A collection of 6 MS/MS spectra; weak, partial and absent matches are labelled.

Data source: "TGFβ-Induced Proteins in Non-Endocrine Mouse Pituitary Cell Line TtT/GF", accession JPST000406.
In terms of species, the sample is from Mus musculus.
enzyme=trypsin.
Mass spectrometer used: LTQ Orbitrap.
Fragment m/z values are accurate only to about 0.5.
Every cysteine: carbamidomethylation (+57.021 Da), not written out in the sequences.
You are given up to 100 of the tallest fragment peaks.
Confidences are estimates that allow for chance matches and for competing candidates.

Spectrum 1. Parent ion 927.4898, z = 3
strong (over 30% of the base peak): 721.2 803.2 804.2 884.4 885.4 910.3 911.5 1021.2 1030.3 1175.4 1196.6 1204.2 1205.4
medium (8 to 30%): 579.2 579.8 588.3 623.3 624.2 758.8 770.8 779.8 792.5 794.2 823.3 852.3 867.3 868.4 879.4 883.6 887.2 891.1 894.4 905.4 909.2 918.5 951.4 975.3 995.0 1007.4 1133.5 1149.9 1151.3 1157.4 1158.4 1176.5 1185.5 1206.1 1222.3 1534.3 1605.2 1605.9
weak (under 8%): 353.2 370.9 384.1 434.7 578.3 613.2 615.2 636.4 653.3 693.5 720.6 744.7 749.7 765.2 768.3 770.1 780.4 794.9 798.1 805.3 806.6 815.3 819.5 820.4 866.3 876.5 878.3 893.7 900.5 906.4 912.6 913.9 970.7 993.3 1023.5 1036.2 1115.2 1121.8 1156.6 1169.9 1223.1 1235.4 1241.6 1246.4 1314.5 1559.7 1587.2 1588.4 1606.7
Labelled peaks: 721.2 y7 | 792.5 y8 +A | 879.4 y9 +S | 1007.4 y11 +AG | 1175.4 y13 +PA | 588.3 y13(2+) | 1246.4 y14 +A | 779.8 y18(2+) | 815.3 y19(2+) +A | 1205.4 y29(2+) | 370.9 b4 | 653.3 b8 | 823.3 b10 +AV | 993.3 b12 +AV | 1151.3 b14 +SA | 1222.3 b15 +A | 1605.9 b20 | 803.2 b20(2+) | 852.3 b21(2+) +P | 887.2 b22(2+) +A | 951.4 b24(2+) +AG | 995.0 b25(2+) +S | 1030.3 b26(2+) +A | 1149.9 b29(2+) +PAA | 1185.5 b30(2+) +A | 1314.5 b32(2+) +EE | 770.8 y18-H2O(2+) | 1196.6 y29-H2O(2+) | 353.2 b4-H2O | 975.3 b12-H2O | 1133.5 b14-H2O | 758.8 b19-H2O(2+) | 794.2 b20-H2O(2+) | 894.4 b11 or y21(2+) | 1157.4 y13-H2O or y28(2+) | 1176.5 y13 M+1 | 1606.7 b20 M+1
Sequence: LASVPAGGAVAVSAAPGSAAPAAGSAPAAAEEK(+6.02)
Probability: 0.99
Share of listed intensity explained: 42% | Backbone bonds with an ion: 16 of 32 | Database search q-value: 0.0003 | Neutral mass: 2779.448 Da

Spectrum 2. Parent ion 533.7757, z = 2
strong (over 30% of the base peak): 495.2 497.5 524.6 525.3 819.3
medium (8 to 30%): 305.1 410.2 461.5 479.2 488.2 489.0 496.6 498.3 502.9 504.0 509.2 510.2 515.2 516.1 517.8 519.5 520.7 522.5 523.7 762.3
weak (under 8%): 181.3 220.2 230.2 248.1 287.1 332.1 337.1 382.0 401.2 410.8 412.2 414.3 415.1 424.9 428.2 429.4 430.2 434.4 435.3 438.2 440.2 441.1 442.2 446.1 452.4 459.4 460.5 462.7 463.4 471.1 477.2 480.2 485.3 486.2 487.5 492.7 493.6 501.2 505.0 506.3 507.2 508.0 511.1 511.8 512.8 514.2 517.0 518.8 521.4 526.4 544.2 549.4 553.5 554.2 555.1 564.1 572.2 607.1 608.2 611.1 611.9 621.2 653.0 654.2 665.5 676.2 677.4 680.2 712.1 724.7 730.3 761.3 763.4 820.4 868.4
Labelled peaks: 337.1 y3 +GVR(+6.02) | 438.2 y4 +T | 495.2 y5 +G | 608.2 y6 +L | 762.3 y8 +PG | 819.3 y9 +G | 410.2 y9(2+) | 305.1 b3 +CSG | 572.2 b6 +PGL | 477.2 y5-H2O | 441.1 b5-H2O | 554.2 b6-H2O | 712.1 b8-H2O | 868.4 b10-H2O | 524.6 prec-H2O(2+) | 763.4 y8 M+1 | 820.4 y9 M+1
Sequence: CSGPGLGTGVR(+6.02)
Probability: 0.99
Share of listed intensity explained: 37% | Backbone bonds with an ion: 6 of 10 | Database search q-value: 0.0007 | Neutral mass: 1065.537 Da

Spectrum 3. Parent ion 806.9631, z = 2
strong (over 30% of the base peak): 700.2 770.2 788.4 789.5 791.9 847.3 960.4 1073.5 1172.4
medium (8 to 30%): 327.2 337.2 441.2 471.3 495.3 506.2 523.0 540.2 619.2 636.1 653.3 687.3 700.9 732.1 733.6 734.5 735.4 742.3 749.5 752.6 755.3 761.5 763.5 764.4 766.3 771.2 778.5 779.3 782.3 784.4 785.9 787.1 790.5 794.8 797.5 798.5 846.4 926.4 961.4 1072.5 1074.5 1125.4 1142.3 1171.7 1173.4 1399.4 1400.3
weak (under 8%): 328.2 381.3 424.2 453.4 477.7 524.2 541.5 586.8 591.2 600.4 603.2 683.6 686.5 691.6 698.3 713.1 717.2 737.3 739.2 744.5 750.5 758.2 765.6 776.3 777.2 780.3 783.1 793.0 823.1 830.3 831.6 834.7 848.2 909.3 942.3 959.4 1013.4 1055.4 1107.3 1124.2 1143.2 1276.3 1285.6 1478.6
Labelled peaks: 337.2 y3 +PSK(+6.02) | 471.3 y4 +K(+6.02) | 600.4 y5 +E | 687.3 y6 +S | 847.3 y7 +C | 960.4 y8 +L | 1073.5 y9 +L | 1172.4 y10 +V | 586.8 y10(2+) | 1285.6 y11 +L | 700.2 y12(2+) +N | 441.2 b4 | 540.2 b5 +V | 653.3 b6 +L | 766.3 b7 +L | 926.4 b8 +C | 1013.4 b9 +S | 1142.3 b10 +E | 830.3 y7-NH3 | 942.3 y8-H2O | 1055.4 y9-H2O | 523.0 b5-NH3 | 636.1 b6-NH3 | 909.3 b8-NH3 | 1125.4 b10-NH3 | 524.2 b5-NH3 M+1 | 848.2 y7 M+1 | 961.4 y8 M+1 | 1074.5 y9 M+1 | 1143.2 b10 M+1 | 1173.4 y10 M+1
Sequence: NVNLVLLCSEK(+6.02)PSK(+6.02)
Probability: 0.99
Share of listed intensity explained: 41% | Backbone bonds with an ion: 10 of 13 | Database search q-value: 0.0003 | Neutral mass: 1611.912 Da

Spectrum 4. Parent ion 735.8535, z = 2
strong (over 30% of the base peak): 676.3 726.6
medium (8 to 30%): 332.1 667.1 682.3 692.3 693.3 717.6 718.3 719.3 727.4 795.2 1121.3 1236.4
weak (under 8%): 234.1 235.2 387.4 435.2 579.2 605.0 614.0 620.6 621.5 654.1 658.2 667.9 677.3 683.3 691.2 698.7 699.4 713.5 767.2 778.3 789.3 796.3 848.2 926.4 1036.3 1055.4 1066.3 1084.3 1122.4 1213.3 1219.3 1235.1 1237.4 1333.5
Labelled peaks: 848.2 y7 | 1121.3 y10 +SSV | 1236.4 y11 +D | 1333.5 y12 +P | 667.1 y12(2+) | 235.2 b2 +HP | 1084.3 b10 | 1219.3 y11-NH3 | 658.2 y12-H2O(2+) | 332.1 b3-H2O | 1066.3 b10-H2O | 726.6 prec-H2O(2+) | 1122.4 y10 M+1 | 1237.4 y11 M+1
Sequence: HPDSSVNFAEFSK(+6.02)
Probability: 0.50
Neutral mass: 1469.692 Da

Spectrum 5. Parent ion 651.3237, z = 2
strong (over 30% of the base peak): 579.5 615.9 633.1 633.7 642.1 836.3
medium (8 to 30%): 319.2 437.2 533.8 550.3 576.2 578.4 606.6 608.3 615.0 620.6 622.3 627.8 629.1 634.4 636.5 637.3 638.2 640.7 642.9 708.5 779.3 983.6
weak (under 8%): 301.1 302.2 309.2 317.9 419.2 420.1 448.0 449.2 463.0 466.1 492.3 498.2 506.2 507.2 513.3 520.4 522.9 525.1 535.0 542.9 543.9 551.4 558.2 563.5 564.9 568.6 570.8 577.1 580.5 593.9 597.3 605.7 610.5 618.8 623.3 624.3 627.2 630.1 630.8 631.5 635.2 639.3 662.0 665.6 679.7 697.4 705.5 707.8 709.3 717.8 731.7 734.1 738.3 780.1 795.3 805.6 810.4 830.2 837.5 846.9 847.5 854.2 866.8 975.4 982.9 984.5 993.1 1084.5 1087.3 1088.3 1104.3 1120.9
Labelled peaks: 309.2 y2 +QR(+6.02) | 437.2 y3 +Q | 550.3 y4 +L | 637.3 y5 +S | 708.5 y6 +A | 779.3 y7 +A | 836.3 y8 +G | 983.6 y9 +F | 1084.5 y10 +T | 319.2 b3 +CGT | 466.1 b4 +F | 533.8 y10-H2O(2+) | 301.1 b3-H2O | 576.2 b6-H2O | 975.4 b10-H2O | 642.1 prec-H2O(2+) | 551.4 y4 M+1 | 577.1 b6-H2O M+1 | 638.2 y5 M+1 | 709.3 y6 M+1 | 837.5 y8 M+1 | 984.5 y9 M+1
Sequence: CGTFGAASLQQR(+6.02)
Probability: 0.99
Share of listed intensity explained: 33% | Backbone bonds with an ion: 9 of 11 | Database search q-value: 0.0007 | Neutral mass: 1300.633 Da

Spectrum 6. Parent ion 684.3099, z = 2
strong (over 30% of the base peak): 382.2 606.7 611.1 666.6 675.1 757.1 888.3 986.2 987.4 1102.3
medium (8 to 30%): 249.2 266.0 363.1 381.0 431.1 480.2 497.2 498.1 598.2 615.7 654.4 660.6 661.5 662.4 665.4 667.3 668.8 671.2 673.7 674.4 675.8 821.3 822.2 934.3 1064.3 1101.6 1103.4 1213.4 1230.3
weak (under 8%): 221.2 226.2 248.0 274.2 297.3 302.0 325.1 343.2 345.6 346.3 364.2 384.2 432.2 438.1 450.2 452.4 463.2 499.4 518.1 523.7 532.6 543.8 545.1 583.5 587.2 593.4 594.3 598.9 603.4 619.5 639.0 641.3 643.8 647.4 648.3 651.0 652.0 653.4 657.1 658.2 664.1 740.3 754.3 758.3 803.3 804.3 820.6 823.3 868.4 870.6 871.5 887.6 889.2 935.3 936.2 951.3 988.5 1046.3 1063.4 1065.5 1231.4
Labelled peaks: 382.2 y3 +SNR(+6.02) | 497.2 y4 +D | 757.1 y6 +PY | 888.3 y7 +M | 987.4 y8 +V | 1102.3 y9 +D | 1230.3 y10 +Q | 615.7 y10(2+) | 266.0 b2 +HQ | 381.0 b3 +D | 480.2 b4 +V | 611.1 b5 +M | 986.2 b8 +PYD | 740.3 y6-NH3 | 1213.4 y10-NH3 | 248.0 b2-H2O | 249.2 b2-NH3 | 363.1 b3-H2O | 463.2 b4-NH3 | 675.1 prec-H2O(2+) | 364.2 b3-H2O M+1 | 758.3 y6 M+1 | 889.2 y7 M+1 | 988.5 y8 M+1 | 1103.4 y9 M+1 | 1231.4 y10 M+1
Sequence: HQDVMPYDSNR(+6.02)
Probability: 0.99
Share of listed intensity explained: 48% | Backbone bonds with an ion: 7 of 10 | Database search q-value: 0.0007 | Neutral mass: 1366.605 Da